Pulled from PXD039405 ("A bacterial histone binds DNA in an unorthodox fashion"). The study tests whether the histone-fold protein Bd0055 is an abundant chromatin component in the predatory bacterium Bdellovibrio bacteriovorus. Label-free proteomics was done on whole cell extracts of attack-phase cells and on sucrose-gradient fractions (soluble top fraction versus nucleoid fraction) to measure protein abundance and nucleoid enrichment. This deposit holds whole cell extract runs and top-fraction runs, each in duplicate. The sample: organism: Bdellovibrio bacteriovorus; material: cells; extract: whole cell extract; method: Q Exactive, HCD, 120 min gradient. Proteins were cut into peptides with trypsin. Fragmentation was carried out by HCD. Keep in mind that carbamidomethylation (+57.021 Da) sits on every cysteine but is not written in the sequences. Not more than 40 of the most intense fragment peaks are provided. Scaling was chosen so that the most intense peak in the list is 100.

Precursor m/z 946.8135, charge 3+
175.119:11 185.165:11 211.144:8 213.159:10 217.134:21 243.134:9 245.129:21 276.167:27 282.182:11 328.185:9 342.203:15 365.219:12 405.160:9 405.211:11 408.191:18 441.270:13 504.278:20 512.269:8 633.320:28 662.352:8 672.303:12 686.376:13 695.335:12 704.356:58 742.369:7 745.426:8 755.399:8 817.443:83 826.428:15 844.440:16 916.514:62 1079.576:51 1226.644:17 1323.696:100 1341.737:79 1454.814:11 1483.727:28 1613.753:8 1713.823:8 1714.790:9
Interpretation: VLDSTGLSAPLATECPFYVLAEVETR
Confidence: 99%
Other candidates: n/a
Molecular formula: C126H200N30O42S
Theoretical neutral mass: 2837.4157 Da
Matched intensity: 78%
Backbone bonds with an ion: 16 of 25
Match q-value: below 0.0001
From protein: FAD-binding oxidoreductase (B9G79_04805, A0A1Z3N646)
Residues: 259-284
Protein's organism: Bdellovibrio bacteriovorus
Order taken from the database: V1-L2, S4-L7, S8-A9, P10-A12, T13-E14, P16-F17
Annotation:
175.12	y1
276.17	y2
405.21	y3
504.28	y4
633.32	y5
704.36	y6
817.44	y7
916.51	y8
1079.58	y9
1323.70	y11
662.35	y11(2+)
1483.73	y12
742.37	y12(2+)
1713.82	y14
213.16	b2
328.19	b3
686.38	b7
844.44	b9
755.40	b8-H2O
826.43	b9-H2O
185.17	a2
211.14	internal PL
217.13	internal PF-CO
245.13	internal PF
282.18	internal APL
405.16	internal CPF
408.19	internal PFY
512.27	internal PLATE
672.30	internal PLATEC